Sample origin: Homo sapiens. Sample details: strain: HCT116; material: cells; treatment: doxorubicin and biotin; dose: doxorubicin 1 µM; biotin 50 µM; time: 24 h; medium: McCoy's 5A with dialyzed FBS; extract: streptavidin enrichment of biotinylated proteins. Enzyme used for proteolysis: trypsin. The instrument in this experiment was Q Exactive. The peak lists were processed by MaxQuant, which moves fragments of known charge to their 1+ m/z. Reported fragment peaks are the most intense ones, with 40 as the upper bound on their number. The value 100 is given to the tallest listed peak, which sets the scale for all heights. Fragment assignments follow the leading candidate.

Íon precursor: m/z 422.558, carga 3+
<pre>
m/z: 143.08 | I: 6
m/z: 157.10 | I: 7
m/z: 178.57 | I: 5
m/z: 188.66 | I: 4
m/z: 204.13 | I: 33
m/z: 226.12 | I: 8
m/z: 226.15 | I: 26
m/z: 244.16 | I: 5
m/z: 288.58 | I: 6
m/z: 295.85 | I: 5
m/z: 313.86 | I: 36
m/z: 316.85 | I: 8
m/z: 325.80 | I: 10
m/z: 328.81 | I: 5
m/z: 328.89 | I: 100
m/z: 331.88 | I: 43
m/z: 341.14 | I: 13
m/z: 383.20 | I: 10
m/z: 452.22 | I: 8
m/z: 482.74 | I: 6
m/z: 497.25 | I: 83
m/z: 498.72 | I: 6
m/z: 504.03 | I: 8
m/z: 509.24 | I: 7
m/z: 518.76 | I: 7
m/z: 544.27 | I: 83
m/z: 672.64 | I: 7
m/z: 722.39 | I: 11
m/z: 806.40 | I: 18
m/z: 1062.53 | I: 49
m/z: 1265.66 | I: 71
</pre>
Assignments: {"y2 +GK": 204.13, "y5 +PQD": 544.27, "b3 +RPE": 383.20, "b4 +N": 497.25, "b6 +PK": 722.39, "b9 +PQD": 1062.53, "precursor": 1265.66, "internal PEN": 341.14}
Top candidate: RPENPKPQDGK
Estimated confidence: 0.90
Share of listed intensity explained: 51% | Bond coverage: 4 of 10 | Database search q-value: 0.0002 | Protein match: Y-box-binding protein 1 (YBX1, P67809) | Organism: Homo sapiens | Residues whose order the peaks leave open: R1-E3, P5-K6, P7-D9, G10-K11